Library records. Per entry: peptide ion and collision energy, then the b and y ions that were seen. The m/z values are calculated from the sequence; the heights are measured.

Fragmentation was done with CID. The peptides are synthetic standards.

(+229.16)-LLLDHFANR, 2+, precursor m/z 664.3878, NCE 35
343.254 10 b1
360.199 1 y3
411.258 3 b5++
456.338 9 b2
484.792 2 b6++
493.264 1 y8++
507.267 4 y4
520.311 3 b7++
569.422 8 b3
577.332 5 b8++
644.326 100 y5
684.449 92 b4
759.353 6 y6
821.508 4 b5
872.437 7 y7
968.577 3 b6
985.521 12 y8
1039.614 2 b7
1153.657 4 b8

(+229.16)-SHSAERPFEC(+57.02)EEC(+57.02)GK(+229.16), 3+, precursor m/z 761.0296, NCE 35
317.202 11 b1
371.190 2 b5++
376.276 18 y1
426.210 4 y5++
433.297 24 y2
449.241 29 b6++
454.261 11 b2
497.767 2 b7++
506.225 11 y6++
541.293 16 b3
570.747 4 y7++
571.301 7 b8++
593.328 47 y3
612.330 13 b4
635.823 53 b9++
692.807 11 y9++
715.838 27 b10++
722.370 60 y4
741.373 100 b5
770.858 13 y10++
780.359 38 b11++
835.379 13 y11++
844.880 20 b12++
851.413 13 y5
870.898 31 y12++
897.474 7 b6
914.414 29 y13++
924.896 7 b13++
953.406 9 b14++
982.943 47 y14++
994.527 7 b7
1011.444 38 y6
1140.486 9 y7
1141.595 7 b8
1384.607 18 y9

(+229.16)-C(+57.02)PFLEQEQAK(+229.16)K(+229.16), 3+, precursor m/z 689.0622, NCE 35
367.270 3 y2++
376.276 12 y1
390.201 38 b1
402.789 8 y3++
466.818 26 y4++
487.254 3 b2
531.340 8 y5++
595.369 25 y6++
634.322 21 b3
659.890 12 y7++
716.432 7 y8++
733.534 6 y2
747.406 8 b4
789.966 5 y9++
804.571 8 y3
838.493 100 y10++
845.455 17 b10++
876.449 18 b5
932.629 6 y4
1004.507 7 b6
1061.672 3 y5
1133.550 9 b7
1189.730 1 y6
1261.608 2 b8
1318.773 2 y7
1332.646 2 b9

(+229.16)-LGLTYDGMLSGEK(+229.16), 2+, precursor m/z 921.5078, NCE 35
343.254 8 b1
376.276 13 y1
400.276 11 b2
505.318 4 y2
513.360 15 b3
562.340 11 y3
614.407 12 b4
649.372 18 y4
762.456 12 y5
777.471 7 b5
892.498 91 b6
893.496 33 y6
949.519 10 b7
950.518 100 y7
1065.545 15 y8
1080.560 12 b8
1193.644 11 b9
1228.608 15 y9
1280.676 5 b10
1329.656 16 y10
1337.697 2 b11
1442.740 3 y11
1466.740 9 b12
1499.761 13 y12

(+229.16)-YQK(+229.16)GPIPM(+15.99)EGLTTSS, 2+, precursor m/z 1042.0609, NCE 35
393.234 3 b1
521.292 3 b2
621.884 1 b7++
694.325 2 y7
695.402 6 b8++
759.923 18 b9++
781.919 1 y13++
788.434 5 b10++
841.361 5 y8
844.976 28 b11++
845.948 3 y14++
878.550 14 b3
895.500 19 b12++
935.571 43 b4
938.414 52 y9
946.024 17 b13++
989.540 35 b14++
1032.624 9 b5
1145.708 100 b6
1148.550 2 y11
1205.572 8 y12
1389.797 5 b8
1518.839 3 b9
1562.830 3 y13
1688.945 1 b11
1690.888 2 y14

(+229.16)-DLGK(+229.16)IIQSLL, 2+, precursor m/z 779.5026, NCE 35
345.197 16 b1
458.281 4 b2
460.277 1 y4
493.326 24 b5++
515.303 2 b3
549.868 41 b6++
550.866 3 y8++
607.408 1 y9++
613.897 63 b7++
657.413 100 b8++
686.445 1 y6
713.955 51 b9++
872.561 6 b4
985.645 9 b5
1043.703 2 y7
1098.729 11 b6
1100.724 8 y8
1213.808 13 y9
1226.787 2 b7

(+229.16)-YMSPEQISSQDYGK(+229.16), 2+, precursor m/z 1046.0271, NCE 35
376.276 8 y1
393.234 21 b1
433.297 11 y2
524.274 27 b2
596.361 69 y3
611.306 38 b3
627.830 2 y9++
711.387 12 y4
740.878 2 y11++
784.394 2 y12++
837.401 25 b5
839.446 8 y5
926.478 21 y6
965.460 31 b6
1013.510 100 y7
1078.544 22 b7
1126.594 19 y8
1165.576 9 b8
1252.608 4 b9
1254.653 13 y9
1380.667 5 b10
1383.695 3 y10
1480.748 43 y11
1495.694 48 b11
1567.780 19 y12
1658.757 5 b12
1698.821 14 y13
1715.778 3 b13

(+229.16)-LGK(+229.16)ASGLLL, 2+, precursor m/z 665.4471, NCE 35
245.186 1 y2
343.254 6 b1
400.276 3 b2
415.292 4 y4
458.305 7 b5++
486.816 25 b6++
494.324 1 y8++
543.358 92 b7++
599.900 100 b8++
757.534 2 b3
828.571 2 b4
930.619 2 y7
972.624 2 b6
987.640 12 y8
1085.708 3 b7

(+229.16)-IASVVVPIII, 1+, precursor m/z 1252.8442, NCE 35
414.291 3 b2
501.323 7 b3
600.392 16 b4
699.460 42 b5
798.529 100 b6
895.581 2 b7
1008.665 14 b8
1121.750 23 b9

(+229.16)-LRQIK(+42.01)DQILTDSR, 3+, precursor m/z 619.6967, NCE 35
262.151 23 y2
377.178 1 y3
455.805 3 b5++
478.226 2 y4
499.355 1 b2
513.319 21 b6++
577.348 8 b7++
591.310 7 y5
633.890 11 b8++
690.432 11 b9++
704.394 2 y6
740.498 5 b4
798.470 100 b11++
832.452 7 y7
841.986 2 b12++
947.479 1 y8
1025.630 2 b6
1153.689 1 b7

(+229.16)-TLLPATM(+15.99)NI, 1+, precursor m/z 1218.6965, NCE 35
444.302 23 b2
494.228 2 y4
557.386 100 b3
654.439 4 b4
662.318 50 y6
725.476 24 b5
775.402 12 y7
826.524 29 b6
888.486 3 y8
973.559 13 b7
1087.602 18 b8